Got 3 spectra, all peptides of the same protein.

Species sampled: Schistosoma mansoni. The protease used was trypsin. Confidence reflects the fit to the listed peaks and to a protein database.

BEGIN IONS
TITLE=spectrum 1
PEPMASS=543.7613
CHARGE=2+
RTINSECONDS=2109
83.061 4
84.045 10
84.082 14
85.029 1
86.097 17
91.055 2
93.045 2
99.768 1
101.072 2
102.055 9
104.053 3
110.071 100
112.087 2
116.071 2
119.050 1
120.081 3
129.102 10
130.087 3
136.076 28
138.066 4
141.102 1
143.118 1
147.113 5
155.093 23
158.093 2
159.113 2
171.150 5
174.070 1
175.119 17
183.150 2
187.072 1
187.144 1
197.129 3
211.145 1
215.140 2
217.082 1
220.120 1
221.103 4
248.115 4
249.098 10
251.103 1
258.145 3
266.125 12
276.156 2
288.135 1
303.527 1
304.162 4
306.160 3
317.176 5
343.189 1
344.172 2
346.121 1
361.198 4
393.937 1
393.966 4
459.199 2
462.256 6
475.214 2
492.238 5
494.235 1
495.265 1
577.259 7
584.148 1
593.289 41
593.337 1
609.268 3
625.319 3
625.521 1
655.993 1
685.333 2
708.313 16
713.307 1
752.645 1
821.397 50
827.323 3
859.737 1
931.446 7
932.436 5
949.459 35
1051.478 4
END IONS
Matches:
1. HQLDTWMR, probability 99%
Fragment ions:
Imm-Q-NH3: 84.045
Imm-L/I: 86.097
Imm-Q: 101.072
Imm-M: 104.053
Imm-H: 110.071
Imm-R-NH3: 112.087
y1-NH3: 158.093
y1: 175.119
internal DT: 217.082
b2-H2O: 248.115
b2-NH3: 249.098
b2: 266.125
internal TW: 288.135
y2: 306.160
b3-H2O: 361.198
y3-NH3: 475.214
y3: 492.238
b4: 494.235
y4: 593.289
y5: 708.313
y6: 821.397
y7-H2O: 931.446
y7-NH3: 932.436
y7: 949.459

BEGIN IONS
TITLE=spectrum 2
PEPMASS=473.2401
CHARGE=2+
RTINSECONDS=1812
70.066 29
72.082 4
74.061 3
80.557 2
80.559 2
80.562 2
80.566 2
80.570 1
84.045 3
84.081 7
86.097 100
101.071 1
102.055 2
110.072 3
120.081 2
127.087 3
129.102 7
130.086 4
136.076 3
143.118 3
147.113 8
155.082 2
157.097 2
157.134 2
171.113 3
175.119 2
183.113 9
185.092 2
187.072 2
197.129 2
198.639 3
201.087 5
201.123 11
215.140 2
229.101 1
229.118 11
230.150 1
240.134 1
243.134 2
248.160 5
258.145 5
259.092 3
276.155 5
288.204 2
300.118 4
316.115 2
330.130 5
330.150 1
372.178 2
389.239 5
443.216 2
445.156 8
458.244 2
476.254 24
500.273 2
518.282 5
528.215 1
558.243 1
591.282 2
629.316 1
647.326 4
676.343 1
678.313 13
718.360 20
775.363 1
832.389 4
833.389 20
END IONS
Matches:
1. LGPSDPMTK, probability 99%
Fragment ions:
Imm-P: 70.066
Imm-T: 74.061
Imm-K-NH3: 84.081
Imm-L/I: 86.097
internal GP-CO: 127.087
y1-H2O: 129.102
y1-NH3: 130.086
a2: 143.118
y1: 147.113
internal GP: 155.082
internal PS-CO: 157.097
b2: 171.113
internal PS: 185.092
internal PM: 229.101
y2-H2O: 230.150
y2: 248.160
internal PSD: 300.118
internal PMT: 330.150
y4-H2O: 458.244
y4: 476.254
internal PSDPM: 528.215
y5: 591.282
y6: 678.313
y7: 775.363
y8: 832.389

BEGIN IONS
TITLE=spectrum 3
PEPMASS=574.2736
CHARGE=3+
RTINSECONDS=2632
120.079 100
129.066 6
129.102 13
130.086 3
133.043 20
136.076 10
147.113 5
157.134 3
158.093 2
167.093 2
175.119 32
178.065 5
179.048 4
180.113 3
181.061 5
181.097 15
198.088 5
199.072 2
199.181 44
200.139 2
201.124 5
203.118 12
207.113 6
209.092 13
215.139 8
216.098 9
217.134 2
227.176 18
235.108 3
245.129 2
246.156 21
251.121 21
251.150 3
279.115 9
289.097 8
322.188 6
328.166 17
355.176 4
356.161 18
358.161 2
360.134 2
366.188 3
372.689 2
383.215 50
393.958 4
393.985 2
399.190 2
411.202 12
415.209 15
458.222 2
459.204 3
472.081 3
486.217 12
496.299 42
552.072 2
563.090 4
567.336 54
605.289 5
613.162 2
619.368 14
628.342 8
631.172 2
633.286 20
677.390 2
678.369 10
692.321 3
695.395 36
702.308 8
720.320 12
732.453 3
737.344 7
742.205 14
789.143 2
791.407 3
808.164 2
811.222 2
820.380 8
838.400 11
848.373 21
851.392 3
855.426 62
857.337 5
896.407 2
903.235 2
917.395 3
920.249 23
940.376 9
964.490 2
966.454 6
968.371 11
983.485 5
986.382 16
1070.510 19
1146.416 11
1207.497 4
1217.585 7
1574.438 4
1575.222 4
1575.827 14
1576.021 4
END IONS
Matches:
1. QPFMFSQC[Carbamidomethyl]QAIHAR, probability 99%
Fragment ions:
Imm-F: 120.079
Imm-C(cam): 133.043
y1-NH3: 158.093
y1: 175.119
internal SQ-H2O: 198.088
internal FS-CO: 207.113
b2-NH3: 209.092
internal SQ: 216.098
internal PF-CO: 217.134
internal FS: 235.108
internal PF: 245.129
y2: 246.156
internal FM-CO: 251.121
internal IH: 251.150
internal FM: 279.115
internal QC[Carbamidomethyl]: 289.097
internal AIH: 322.188
b3-H2O: 355.176
b3-NH3: 356.161
internal C[Carbamidomethyl]QA: 360.134
y3-NH3: 366.188
y3: 383.215
b4-H2O: 486.217
y4: 496.299
y5: 567.336
b5-H2O: 633.286
y6-NH3: 678.369
y6: 695.395
b6-H2O: 720.320
y7-NH3: 838.400
b7-H2O: 848.373
y7: 855.426
y8-NH3: 966.454
y8: 983.485
y9: 1070.510
b10-H2O: 1207.497
y10: 1217.585

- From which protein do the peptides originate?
  Leukotriene A4 hydrolase (M01 family) (G4M023).

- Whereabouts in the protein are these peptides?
  QPFMFSQCQAIHAR (128-141), LGPSDPMTK (355-363), HQLDTWMR (439-446).

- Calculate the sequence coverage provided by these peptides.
  Coverage by residue: 31 of 620 (5%).